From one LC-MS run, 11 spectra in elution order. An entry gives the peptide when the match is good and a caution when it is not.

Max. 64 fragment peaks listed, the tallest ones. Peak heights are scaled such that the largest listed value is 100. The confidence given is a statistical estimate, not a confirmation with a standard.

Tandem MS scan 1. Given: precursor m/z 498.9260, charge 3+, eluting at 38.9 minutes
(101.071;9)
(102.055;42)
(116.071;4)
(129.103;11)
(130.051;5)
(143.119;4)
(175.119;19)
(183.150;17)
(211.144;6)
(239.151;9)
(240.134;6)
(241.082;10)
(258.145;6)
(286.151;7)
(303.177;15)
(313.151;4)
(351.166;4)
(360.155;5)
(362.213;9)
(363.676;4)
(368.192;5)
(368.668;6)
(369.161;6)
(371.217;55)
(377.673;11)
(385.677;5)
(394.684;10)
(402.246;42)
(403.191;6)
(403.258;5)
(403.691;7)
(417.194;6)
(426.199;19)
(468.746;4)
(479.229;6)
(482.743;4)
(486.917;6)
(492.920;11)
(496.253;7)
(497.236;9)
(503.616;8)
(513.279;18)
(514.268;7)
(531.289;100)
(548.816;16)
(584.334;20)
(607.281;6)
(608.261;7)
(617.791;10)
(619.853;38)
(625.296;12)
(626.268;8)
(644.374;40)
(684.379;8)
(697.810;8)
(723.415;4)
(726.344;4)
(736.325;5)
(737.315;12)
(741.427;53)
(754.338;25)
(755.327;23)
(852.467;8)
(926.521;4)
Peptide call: QKQEE(-h2o)EPLEVQR
Probability correct: 0.65
Alternative assignments: QKQE(-h2o)EEPLEVQR (0.20)
The peaks do not settle the modification site.
Fragment matches (first sequence): a_1 at 101.071, immonium E at 102.055, y_1 at 175.119, int(PL-CO) at 183.150, int(PL) at 211.144, b_2-H2O at 239.151, b_2-NH3 at 240.134, int(EE(-h2o)) at 241.082, y_2-NH3 at 286.151, y_2 at 303.177, b_5^2 at 313.151, y_6-H2O^2 at 362.213, b_3-NH3 at 368.192, b_6-H2O^2 at 368.668, b_6-NH3^2 at 369.161, y_6^2 at 371.217, b_6^2 at 377.673, y_3 at 402.246, b_7-H2O^2 at 417.194, b_7^2 at 426.199, b_8^2 at 482.743, prec-H2O^3 at 492.920, b_4-H2O at 496.253, b_4-NH3 at 497.236, y_4-H2O at 513.279, b_4 at 514.268, y_4 at 531.289, b_5-H2O at 607.281, b_5 at 625.296, y_5 at 644.374, y_6-H2O at 723.415, a_6 at 726.344, b_6-H2O at 736.325, b_6-NH3 at 737.315, y_6 at 741.427, b_6 at 754.338

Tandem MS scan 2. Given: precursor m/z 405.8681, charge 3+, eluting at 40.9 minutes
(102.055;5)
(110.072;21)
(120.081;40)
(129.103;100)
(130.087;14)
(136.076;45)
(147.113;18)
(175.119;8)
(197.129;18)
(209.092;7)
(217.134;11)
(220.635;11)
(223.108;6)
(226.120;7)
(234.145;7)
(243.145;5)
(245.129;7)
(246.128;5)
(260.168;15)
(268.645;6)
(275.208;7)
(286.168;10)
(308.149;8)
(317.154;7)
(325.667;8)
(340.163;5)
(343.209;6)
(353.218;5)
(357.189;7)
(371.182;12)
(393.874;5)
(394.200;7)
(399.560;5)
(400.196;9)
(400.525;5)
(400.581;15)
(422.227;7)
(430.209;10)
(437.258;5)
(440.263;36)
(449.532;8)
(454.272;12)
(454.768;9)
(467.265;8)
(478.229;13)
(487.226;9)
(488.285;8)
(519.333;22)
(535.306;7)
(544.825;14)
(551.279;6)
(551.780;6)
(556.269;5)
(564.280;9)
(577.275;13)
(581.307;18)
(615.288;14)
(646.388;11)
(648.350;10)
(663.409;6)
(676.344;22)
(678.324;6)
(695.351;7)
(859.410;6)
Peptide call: NKNPFHFN(-nh3)SK
Probability correct: 0.75
Fragment matches: immonium H at 110.072, immonium F at 120.081, y_1-H2O at 129.103, y_1-NH3 at 130.087, y_1 at 147.113, b_2-NH3 at 226.120, y_2 at 234.145, b_2 at 243.145, y_5^2 at 308.149, b_3-NH3 at 340.163, b_3 at 357.189, prec-NH3^3 at 400.196, y_7^2 at 430.209, y_4 at 478.229, y_8^2 at 487.226, y_9^2 at 551.279, y_9^2 iso1 at 551.780, y_5 at 615.288, y_7 at 859.410

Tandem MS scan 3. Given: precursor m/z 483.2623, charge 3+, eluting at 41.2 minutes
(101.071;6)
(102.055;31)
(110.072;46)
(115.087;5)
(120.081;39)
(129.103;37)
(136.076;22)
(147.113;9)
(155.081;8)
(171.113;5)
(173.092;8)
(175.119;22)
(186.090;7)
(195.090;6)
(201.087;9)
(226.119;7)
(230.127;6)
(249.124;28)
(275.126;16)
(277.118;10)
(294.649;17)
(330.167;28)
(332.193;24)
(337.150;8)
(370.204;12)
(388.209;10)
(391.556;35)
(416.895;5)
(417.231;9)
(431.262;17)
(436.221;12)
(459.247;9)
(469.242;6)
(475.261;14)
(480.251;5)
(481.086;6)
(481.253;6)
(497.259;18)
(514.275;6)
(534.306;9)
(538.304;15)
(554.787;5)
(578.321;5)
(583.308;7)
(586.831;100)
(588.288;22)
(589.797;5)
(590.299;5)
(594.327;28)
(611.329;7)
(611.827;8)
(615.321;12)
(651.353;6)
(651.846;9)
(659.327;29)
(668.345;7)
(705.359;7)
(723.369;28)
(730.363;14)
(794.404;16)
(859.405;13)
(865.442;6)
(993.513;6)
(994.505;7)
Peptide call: LGVANPEETHPKR
Probability correct: 0.30
Fragment matches: immonium E at 102.055, immonium H at 110.072, b_2 at 171.113, y_1 at 175.119, y_8^2 at 497.259, b_6-H2O at 534.306, y_10^2 at 589.797, y_10^2 iso1 at 590.299, y_12-NH3^2 at 659.327, y_8 at 993.513

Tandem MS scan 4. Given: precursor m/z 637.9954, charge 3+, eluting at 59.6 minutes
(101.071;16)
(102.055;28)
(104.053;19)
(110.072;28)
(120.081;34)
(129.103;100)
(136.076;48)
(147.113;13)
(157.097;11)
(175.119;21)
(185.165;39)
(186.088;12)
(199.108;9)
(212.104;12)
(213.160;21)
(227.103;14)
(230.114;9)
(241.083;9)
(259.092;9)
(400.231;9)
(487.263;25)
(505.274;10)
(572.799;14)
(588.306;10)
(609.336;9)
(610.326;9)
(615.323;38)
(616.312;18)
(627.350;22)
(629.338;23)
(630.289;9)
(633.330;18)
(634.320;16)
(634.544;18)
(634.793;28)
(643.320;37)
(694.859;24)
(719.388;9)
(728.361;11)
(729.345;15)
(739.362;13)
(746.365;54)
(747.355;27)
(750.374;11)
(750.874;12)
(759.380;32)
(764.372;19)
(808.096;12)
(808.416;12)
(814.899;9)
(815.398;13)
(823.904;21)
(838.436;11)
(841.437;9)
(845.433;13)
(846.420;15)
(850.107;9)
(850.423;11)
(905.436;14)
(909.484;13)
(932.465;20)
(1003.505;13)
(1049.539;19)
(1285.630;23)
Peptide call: unknown

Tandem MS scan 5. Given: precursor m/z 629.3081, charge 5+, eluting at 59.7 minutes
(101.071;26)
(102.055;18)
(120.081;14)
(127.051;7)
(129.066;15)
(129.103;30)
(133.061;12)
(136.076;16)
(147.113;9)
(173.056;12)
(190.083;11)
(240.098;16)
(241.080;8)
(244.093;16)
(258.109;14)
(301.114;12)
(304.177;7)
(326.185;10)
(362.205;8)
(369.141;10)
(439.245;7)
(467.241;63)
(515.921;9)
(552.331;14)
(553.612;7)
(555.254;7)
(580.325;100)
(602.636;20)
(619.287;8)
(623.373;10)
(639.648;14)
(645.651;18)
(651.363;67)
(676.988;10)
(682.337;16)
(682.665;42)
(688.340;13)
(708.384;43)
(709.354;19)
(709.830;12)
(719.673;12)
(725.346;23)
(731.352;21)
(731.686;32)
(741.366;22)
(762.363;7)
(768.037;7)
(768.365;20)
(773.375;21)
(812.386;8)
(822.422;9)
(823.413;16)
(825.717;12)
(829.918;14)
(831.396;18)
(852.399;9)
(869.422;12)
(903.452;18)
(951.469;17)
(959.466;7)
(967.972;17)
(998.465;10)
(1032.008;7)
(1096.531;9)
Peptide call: RFYLAGN(deam)QEQEFLKYQQEQGGHQSQK
Probability correct: 0.80
Alternative assignments: RFYLAGNQ(deam)EQEFLKYQQEQGGHQSQK (0.15)
The peaks do not settle the modification site.
Fragment matches (first sequence): immonium Q at 101.071, immonium E at 102.055, immonium F at 120.081, int(AG) at 129.066, y_1-H2O at 129.103, immonium Y at 136.076, y_1 at 147.113, int(GN(deam)) at 173.056, int(QE-H2O) at 240.098, int(N(deam)Q) at 244.093, int(QE) at 258.109, int(GN(deam)Q) at 301.114, b_2 at 304.177, b_5^2 at 326.185, y_3 at 362.205, a_3 at 439.245, b_3 at 467.241, y_13^3 at 515.921, a_4 at 552.331, y_14^3 at 553.612, y_10-NH3^2 at 555.254, b_4 at 580.325, y_15^3 at 602.636, y_11-NH3^2 at 619.287, y_16^3 at 645.651, b_5 at 651.363, y_17^3 at 688.340, b_6 at 708.384, y_18^3 at 731.352, y_18^3 iso1 at 731.686, y_7 at 741.366, y_13^2 at 773.375, y_20^3 at 812.386, b_7 at 823.413, y_14^2 at 829.918, y_21^3 at 831.396, y_8-NH3 at 852.399, y_8 at 869.422, y_15^2 at 903.452, b_8 at 951.469, y_16-NH3^2 at 959.466, y_16^2 at 967.972, y_9 at 998.465, y_17^2 at 1032.008, y_18^2 at 1096.531

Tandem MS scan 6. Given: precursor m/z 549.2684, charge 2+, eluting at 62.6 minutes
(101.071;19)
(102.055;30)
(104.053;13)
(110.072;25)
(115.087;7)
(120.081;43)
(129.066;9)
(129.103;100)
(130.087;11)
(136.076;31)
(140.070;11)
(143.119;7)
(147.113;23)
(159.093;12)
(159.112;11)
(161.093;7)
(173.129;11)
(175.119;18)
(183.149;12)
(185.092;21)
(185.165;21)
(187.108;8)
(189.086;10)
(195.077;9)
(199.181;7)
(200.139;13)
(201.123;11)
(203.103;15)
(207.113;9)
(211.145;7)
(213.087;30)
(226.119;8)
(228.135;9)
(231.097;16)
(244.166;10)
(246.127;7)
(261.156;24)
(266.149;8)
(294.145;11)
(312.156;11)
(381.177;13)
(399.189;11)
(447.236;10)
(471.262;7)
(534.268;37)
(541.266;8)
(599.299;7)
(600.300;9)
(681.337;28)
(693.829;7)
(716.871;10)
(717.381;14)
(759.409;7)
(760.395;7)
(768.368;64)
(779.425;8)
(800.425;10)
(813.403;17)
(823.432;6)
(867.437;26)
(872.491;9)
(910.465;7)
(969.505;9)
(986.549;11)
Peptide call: ETVSFSWNK
Probability correct: 0.99
Molecular formula: C50H72N12O16 | Calculated mass: 1096.5189 Da | Backbone bonds with an ion: 7 of 8 | Specificity: one end was not made by the enzyme | Residues whose order the peaks leave open: E1-T2
Fragment matches: a_1 at 102.055, immonium F at 120.081, y_1-H2O at 129.103, y_1-NH3 at 130.087, y_1 at 147.113, immonium W at 159.093, a_2 at 203.103, b_2-H2O at 213.087, b_2 at 231.097, y_2 at 261.156, b_3-H2O at 312.156, b_4-H2O at 399.189, y_3 at 447.236, y_4 at 534.268, y_5 at 681.337, y_6 at 768.368, y_7 at 867.437

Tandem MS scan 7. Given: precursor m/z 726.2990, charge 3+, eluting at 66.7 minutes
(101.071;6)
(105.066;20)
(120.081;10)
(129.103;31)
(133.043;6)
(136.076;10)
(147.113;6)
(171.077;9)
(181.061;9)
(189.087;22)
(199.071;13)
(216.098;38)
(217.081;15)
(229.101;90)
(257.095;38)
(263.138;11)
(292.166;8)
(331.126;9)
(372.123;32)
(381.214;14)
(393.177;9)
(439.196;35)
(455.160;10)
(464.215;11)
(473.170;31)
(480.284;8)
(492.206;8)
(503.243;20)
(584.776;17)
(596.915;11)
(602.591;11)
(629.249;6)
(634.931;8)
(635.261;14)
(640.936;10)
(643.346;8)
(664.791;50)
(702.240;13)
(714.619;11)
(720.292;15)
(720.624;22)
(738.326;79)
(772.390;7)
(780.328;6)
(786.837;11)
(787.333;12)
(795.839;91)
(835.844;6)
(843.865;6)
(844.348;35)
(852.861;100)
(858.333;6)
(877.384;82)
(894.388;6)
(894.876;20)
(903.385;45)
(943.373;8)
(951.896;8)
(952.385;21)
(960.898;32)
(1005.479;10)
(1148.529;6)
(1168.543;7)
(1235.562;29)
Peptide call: C(pyrocam)LDTNDFC(cam)YKPC(cam)KSRDD
Probability correct: 0.75
Fragment matches: immonium F at 120.081, immonium C(cam) at 133.043, immonium Y at 136.076, int(DT-CO) at 189.087, int(DT-H2O) at 199.071, int(TN) at 216.098, int(DT) at 217.081, a_2 at 229.101, b_2 at 257.095, int(YK) at 292.166, int(DTN) at 331.126, b_3 at 372.123, y_7^2 at 439.196, b_4-H2O at 455.160, b_4 at 473.170, y_4 at 492.206, y_8^2 at 503.243, y_9^2 at 584.776, y_14^3 at 602.591, y_15^3 at 640.936, y_10^2 at 664.791, b_6 at 702.240, prec-H2O^3 at 720.292, prec-NH3^3 at 720.624, y_11^2 at 738.326, y_6 at 780.328, y_12-H2O^2 at 786.837, y_12-NH3^2 at 787.333, y_12^2 at 795.839, y_13-NH3^2 at 844.348, y_13^2 at 852.861, y_7 at 877.384, y_14-NH3^2 at 894.876, y_14^2 at 903.385, y_15-H2O^2 at 951.896, y_15-NH3^2 at 952.385, y_15^2 at 960.898, y_8 at 1005.479, y_9 at 1168.543

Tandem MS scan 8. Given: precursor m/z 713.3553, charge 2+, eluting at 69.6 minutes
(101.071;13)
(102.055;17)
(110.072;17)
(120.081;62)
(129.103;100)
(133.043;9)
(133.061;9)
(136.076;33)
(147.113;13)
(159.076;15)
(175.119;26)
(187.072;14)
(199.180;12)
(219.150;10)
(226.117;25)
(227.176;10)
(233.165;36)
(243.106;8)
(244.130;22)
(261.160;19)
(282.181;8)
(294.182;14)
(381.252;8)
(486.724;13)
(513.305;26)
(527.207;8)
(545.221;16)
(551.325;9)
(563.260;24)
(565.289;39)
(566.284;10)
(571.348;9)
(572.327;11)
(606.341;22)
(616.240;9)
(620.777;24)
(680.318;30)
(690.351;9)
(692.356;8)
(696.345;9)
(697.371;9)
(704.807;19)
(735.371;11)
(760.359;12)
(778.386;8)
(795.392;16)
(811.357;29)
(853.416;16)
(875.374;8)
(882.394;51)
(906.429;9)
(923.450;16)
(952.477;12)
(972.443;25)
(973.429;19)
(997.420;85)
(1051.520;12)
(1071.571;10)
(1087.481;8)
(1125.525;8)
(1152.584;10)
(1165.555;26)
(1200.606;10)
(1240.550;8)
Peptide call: LFNQQN(deam)EGSIFK
Probability correct: 0.95
Molecular formula: C64H96N16O21 | Calculated mass: 1424.6936 Da | Backbone bonds with an ion: 7 of 11 | Residues whose order the peaks leave open: L1-F2, N6-E7, G8-I10
Fragment matches: immonium Q at 101.071, immonium E at 102.055, immonium F at 120.081, y_1-H2O at 129.103, y_1 at 147.113, a_2 at 233.165, b_2 at 261.160, y_2 at 294.182, y_5 at 551.325, y_7 at 795.392, y_8-NH3 at 906.429, y_8 at 923.450, y_9 at 1051.520, y_10 at 1165.555

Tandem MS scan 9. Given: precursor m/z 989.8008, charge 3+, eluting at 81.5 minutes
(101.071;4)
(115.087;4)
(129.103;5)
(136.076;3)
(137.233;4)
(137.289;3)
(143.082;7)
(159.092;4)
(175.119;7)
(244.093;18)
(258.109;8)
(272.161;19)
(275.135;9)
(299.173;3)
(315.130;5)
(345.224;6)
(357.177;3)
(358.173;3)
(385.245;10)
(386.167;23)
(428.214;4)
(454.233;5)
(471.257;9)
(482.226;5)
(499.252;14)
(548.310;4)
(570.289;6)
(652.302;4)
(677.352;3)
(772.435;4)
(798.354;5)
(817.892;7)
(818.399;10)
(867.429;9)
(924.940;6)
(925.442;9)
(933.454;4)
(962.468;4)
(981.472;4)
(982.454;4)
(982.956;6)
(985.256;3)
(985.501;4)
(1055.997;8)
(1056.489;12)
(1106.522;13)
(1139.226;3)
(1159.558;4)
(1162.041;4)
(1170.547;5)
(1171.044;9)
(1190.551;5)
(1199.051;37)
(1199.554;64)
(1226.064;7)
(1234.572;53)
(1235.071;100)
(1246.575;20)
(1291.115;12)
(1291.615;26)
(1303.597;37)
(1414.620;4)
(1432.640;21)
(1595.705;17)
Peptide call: AADQIAGQTFN(deam)DVGRFDEEEGVVNVER with an M+1 precursor
Probability correct: 0.90
Molecular formula: C125H192N36O48 | Calculated mass: 2965.3690 Da | Backbone bonds with an ion: 15 of 26 | Residues whose order the peaks leave open: G14-D17, G21-E26
Fragment matches: immonium Q at 101.071, a_2 at 115.087, b_2 at 143.082, y_1 at 175.119, b_3 at 258.109, int(ADQ) at 315.130, int(DQI) at 357.177, a_4 at 358.173, b_4 at 386.167, int(ADQI) at 428.214, a_5 at 471.257, b_5-NH3 at 482.226, b_5 at 499.252, b_6 at 570.289, y_7 at 772.435, y_14^2 at 817.892, y_14^2 iso1 at 818.399, y_15^2 at 867.429, y_16^2 at 924.940, y_16^2 iso1 at 925.442, y_17^2 at 982.454, y_17^2 iso1 at 982.956, y_18^2 at 1055.997, y_19^2 at 1106.522, y_10 at 1159.558, y_20^2 at 1170.547, y_20^2 iso1 at 1171.044, y_21-NH3^2 at 1190.551, y_21^2 at 1199.051, y_21^2 iso1 at 1199.554, y_22-NH3^2 at 1226.064, y_22^2 at 1234.572, y_22^2 iso1 at 1235.071, y_23^2 at 1291.115, y_23^2 iso1 at 1291.615

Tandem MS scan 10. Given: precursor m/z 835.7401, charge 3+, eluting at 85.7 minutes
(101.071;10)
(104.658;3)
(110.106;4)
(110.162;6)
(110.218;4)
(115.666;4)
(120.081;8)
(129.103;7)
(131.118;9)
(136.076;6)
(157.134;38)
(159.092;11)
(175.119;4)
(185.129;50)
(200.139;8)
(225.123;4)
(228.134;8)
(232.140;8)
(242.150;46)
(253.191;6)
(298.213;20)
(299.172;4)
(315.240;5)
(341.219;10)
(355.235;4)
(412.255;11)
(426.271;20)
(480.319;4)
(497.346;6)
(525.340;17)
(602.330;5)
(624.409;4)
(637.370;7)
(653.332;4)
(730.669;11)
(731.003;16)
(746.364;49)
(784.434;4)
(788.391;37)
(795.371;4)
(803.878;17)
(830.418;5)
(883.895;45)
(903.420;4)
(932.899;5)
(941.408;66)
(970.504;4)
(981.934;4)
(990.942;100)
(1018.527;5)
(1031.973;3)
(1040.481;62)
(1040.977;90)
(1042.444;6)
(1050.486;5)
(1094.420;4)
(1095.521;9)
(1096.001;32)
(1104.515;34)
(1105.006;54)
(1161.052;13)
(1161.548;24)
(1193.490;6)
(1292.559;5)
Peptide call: ALIQVVN(deam)C(cam)N(deam)GERVFDGELQEGR
Probability correct: 0.99
Molecular formula: C105H169N31O38S | Calculated mass: 2504.1966 Da | Backbone bonds with an ion: 15 of 21 | Residues whose order the peaks leave open: A1-L2, G10-E11, R12-V13, G16-E17, L18-E20
Fragment matches: immonium Q at 101.071, immonium F at 120.081, a_2 at 157.134, y_1 at 175.119, b_2 at 185.129, int(QV-CO) at 200.139, int(QV) at 228.134, y_2 at 232.140, int(IQ) at 242.150, b_3 at 298.213, int(IQV) at 341.219, int(LIQ) at 355.235, b_4 at 426.271, a_5 at 497.346, b_5 at 525.340, y_5 at 602.330, b_6 at 624.409, y_11^2 at 653.332, y_13^2 at 746.364, y_7 at 788.391, y_14-NH3^2 at 795.371, y_14^2 at 803.878, y_15^2 at 883.895, y_8 at 903.420, y_16-NH3^2 at 932.899, y_16^2 at 941.408, y_17-H2O^2 at 981.934, y_17^2 at 990.942, y_18^2 at 1040.481, y_18^2 iso1 at 1040.977, y_9 at 1050.486, y_19-NH3^2 at 1096.001, y_19^2 at 1104.515, y_20^2 at 1161.052, y_20^2 iso1 at 1161.548

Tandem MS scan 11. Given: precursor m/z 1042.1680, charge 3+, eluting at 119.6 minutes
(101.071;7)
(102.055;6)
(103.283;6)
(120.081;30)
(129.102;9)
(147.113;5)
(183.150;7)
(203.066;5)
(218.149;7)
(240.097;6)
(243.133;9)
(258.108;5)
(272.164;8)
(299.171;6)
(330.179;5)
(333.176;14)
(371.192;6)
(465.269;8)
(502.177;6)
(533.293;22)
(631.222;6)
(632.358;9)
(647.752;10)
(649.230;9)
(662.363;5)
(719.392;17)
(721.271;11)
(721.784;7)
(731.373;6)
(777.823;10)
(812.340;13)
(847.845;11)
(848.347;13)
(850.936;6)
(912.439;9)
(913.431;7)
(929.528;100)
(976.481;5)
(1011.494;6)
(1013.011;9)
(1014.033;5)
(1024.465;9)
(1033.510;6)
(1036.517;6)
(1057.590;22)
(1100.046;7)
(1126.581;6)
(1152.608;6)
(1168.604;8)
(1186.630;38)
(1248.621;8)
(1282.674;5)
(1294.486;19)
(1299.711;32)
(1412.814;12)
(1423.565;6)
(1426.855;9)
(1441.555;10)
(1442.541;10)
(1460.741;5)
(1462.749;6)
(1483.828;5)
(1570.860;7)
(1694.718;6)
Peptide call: SDESTESETEQAFLSAILEQPISVSIDAK
Probability correct: 0.99
Molecular formula: C133H214N32O54 | Calculated mass: 3123.4983 Da | Backbone bonds with an ion: 17 of 28 | Specificity: one end was not made by the enzyme | Residues whose order the peaks leave open: S1-D2, E3-E6, S7-A12, P21-I22, S25-I26
Fragment matches: immonium Q at 101.071, immonium E at 102.055, immonium F at 120.081, y_1-H2O at 129.102, y_1 at 147.113, b_2 at 203.066, y_2 at 218.149, int(EQ-H2O) at 240.097, int(LE) at 243.133, int(EQ) at 258.108, y_3 at 333.176, int(LEQ) at 371.192, y_9^2 at 465.269, b_5-H2O at 502.177, y_5 at 533.293, b_6-H2O at 631.222, y_6 at 632.358, b_6 at 649.230, y_7 at 719.392, y_9 at 929.528, y_10 at 1057.590, y_11-H2O at 1168.604, y_11 at 1186.630, y_12-NH3 at 1282.674, b_12 at 1294.486, y_12 at 1299.711, y_13 at 1412.814, b_13-H2O at 1423.565, b_13 at 1441.555, y_14 at 1483.828, y_15 at 1570.860, b_16-H2O at 1694.718

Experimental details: Sample conditions: material: tempeh; extract: SDS lysate, S-Trap tryptic peptides. Digestion protease: trypsin. Instrument used: Orbitrap Exploris 480. Fragmentation used: HCD.